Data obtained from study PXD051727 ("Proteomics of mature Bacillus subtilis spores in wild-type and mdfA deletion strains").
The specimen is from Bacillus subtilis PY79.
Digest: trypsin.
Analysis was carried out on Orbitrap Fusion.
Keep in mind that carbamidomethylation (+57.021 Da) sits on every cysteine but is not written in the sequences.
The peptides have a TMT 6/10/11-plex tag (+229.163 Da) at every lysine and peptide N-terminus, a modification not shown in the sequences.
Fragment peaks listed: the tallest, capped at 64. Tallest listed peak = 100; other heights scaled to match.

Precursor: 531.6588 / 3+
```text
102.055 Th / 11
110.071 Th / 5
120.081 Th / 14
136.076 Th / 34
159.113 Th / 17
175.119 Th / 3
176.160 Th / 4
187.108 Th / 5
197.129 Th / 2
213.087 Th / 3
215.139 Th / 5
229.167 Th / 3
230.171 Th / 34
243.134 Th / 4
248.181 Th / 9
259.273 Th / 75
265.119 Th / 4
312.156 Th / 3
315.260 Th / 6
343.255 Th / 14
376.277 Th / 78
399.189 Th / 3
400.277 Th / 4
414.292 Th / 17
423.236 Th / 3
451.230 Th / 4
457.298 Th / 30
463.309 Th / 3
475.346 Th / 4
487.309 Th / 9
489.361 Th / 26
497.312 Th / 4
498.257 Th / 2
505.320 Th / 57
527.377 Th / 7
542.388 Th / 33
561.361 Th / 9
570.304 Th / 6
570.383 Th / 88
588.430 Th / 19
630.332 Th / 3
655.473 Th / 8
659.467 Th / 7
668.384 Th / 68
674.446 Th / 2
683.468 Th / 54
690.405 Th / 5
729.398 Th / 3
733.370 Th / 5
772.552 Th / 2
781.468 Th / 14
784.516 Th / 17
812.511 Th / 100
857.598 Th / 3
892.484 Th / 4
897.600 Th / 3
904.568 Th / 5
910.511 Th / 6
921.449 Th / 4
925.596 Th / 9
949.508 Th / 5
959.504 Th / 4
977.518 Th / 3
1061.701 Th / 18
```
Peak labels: 376.277 y1; 505.320 y2; 668.384 y3; 781.468 y4; 910.511 y5; 343.255 b1; 400.277 b2; 457.298 b3; 570.383 b4; 683.468 b5; 812.511 b6; 925.596 b7; 487.309 y2-H2O; 315.260 a1; 542.388 a4; 655.473 a5; 784.516 a6; 897.600 a7; 215.139 internal IE-CO; 243.134 internal IE; 102.055 imm. E; 136.076 imm. Y; 230.171 whole tag
Sequences that fit:
1. LGGIIEIYEK: 99%
Elemental formula: C69[13C]8H127N13[15N]2O20 | Calculated monoisotopic mass: 1591.9591 Da | Explained intensity: 68% | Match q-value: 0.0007 | Species: Bacillus subtilis